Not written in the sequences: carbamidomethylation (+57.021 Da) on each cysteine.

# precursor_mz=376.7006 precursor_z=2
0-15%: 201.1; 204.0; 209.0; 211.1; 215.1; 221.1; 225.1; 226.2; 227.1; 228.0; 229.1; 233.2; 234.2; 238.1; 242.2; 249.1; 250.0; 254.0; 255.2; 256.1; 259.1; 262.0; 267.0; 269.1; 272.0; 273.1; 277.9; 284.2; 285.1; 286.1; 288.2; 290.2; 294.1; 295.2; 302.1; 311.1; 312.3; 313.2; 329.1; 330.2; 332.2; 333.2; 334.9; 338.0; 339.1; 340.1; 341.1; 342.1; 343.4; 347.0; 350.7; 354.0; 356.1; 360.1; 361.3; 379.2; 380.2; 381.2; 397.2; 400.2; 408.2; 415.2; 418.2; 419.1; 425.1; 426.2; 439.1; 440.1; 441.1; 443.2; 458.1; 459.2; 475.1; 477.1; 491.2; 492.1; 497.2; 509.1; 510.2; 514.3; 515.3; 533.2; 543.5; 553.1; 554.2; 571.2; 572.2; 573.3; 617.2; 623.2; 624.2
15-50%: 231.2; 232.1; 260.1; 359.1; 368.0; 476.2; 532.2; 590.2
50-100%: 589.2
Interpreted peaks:
260.1 y2 +LK
361.3 y3 +T
418.2 y4 +G
532.2 y5 +N
589.2 y6 +G
295.2 y6 2+
221.1 b2 +YG
400.2 y4-H2O
572.2 y6-NH3
476.2 b5-NH3
368.0 parent-H2O 2+
419.1 y4 13C
477.1 b5-NH3 13C
533.2 y5 13C
573.3 y6-NH3 13C
590.2 y6 13C
Proposed peptides:
1. YGNGTLK [95%]
PTMs: none
Precursor error: +0.3 ppm
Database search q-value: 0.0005
Protein's organism: Bacillus subtilis
Precursor neutral mass: 751.387 Da

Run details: Species: Bacillus subtilis subsp. subtilis NCIB 3610 = ATCC 6051 = DSM 10. Conditions of this sample: strain: NCIB 3610; material: pellicle biofilm cells; time: 32 h. Protease for the digest: trypsin. Fragment ions were generated by HCD. Low-resolution MS/MS; allow 0.5 m/z on fragment masses.